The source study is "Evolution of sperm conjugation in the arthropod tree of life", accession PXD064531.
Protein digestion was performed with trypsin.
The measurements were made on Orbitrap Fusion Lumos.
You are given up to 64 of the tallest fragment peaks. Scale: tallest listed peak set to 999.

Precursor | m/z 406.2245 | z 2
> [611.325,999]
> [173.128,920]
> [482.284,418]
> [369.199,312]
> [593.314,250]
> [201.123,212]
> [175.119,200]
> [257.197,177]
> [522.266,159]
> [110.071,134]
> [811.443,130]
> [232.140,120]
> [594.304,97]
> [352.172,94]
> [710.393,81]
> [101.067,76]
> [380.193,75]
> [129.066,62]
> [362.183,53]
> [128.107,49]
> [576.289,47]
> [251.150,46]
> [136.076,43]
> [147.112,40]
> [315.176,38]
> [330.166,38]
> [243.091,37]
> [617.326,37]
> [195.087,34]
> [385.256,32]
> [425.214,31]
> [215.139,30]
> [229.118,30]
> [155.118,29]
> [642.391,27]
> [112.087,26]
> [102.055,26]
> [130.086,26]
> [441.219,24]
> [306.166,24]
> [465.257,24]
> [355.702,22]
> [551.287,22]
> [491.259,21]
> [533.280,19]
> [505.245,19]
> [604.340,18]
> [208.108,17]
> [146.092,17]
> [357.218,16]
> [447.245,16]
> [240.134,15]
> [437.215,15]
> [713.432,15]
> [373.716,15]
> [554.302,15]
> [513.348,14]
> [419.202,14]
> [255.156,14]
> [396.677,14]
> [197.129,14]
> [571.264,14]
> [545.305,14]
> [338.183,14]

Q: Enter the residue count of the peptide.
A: The peptide has 7 residues.

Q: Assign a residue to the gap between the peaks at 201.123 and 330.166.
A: Taking the difference yields 129.043, in agreement with glutamate (E), residue mass 129.043.

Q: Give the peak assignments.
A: 175.119 y1; 232.140 y2; 369.199 y3; 482.284 y4; 611.325 y5; 306.166 y5^2; 710.393 y6; 355.702 y6^2; 201.123 b2; 330.166 b3; 352.172 y3-17; 465.257 y4-17; 593.314 y5-18; 594.304 y5-17; 173.128 a2; 811.443 precursor; 195.087 internal HG; 229.118 internal VE; 251.150 internal LH; 362.183 internal ELH-18; 380.193 internal ELH; 437.215 internal ELHG; 102.055 imm. E; 110.071 imm. H; 112.087 imm. R-17

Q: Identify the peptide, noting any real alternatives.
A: TVELHGR
Confidence: 0.99

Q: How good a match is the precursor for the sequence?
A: With a calculated m/z of 406.2247, the error comes to -0.4 ppm.

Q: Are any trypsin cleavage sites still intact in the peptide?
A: No missed sites.

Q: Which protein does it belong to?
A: DM10 domain-containing protein (g.39569, A0A1B6EXX9, Cuerna arida), residues 161 to 167; the same sequence is also encoded elsewhere (other genes: 2).

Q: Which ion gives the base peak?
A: The identity of the m/z 611.325 peak is y5: the last 5 residues (ELHGR), charge 1+.